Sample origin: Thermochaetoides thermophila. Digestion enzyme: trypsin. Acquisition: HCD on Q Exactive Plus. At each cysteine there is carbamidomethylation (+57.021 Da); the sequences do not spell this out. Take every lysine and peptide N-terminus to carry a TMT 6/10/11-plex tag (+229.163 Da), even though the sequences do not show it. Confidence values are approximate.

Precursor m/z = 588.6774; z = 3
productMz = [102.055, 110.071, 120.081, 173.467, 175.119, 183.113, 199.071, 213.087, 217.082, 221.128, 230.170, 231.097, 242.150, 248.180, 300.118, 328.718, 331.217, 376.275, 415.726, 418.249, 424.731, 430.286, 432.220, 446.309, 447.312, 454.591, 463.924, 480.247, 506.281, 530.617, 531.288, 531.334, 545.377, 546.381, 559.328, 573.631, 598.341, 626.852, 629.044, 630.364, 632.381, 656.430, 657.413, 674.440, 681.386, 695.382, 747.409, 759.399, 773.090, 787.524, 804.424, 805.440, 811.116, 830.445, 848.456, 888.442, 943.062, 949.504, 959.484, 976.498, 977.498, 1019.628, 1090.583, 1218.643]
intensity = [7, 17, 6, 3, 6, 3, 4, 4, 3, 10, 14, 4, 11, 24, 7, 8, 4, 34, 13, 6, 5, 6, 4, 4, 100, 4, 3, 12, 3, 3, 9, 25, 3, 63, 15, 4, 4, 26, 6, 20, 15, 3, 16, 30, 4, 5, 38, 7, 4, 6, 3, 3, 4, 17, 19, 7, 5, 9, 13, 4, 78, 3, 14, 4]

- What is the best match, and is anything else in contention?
  STITDTELQVAK [99%]

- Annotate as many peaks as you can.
  imm(E) at 102.055, int TD-H2O at 199.071, int TE-H2O at 213.087, int TD at 217.082, tag ion at 230.170, int TE at 231.097, int LQ at 242.150, y1 at 376.275, b2 at 418.249, y2-NH3 at 430.286, y2 at 447.312, b3 at 531.334, y3 at 546.381, b4 at 632.381, y4-H2O at 656.430, y4-NH3 at 657.413, y4 at 674.440, b5 at 747.409, y5 at 787.524, b6-H2O at 830.445, b6 at 848.456, a7 at 949.504, b7-H2O at 959.484, b7 at 977.498, b8 at 1090.583, b9 at 1218.643

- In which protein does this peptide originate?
  Calcofluor white hypersensitive protein (CTHT_0020100, G0S388, Chaetomium thermophilum), residues 891 to 902.

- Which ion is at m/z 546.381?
  m/z 546.381, ion y3, the last 3 residues (VAK), charge 1+.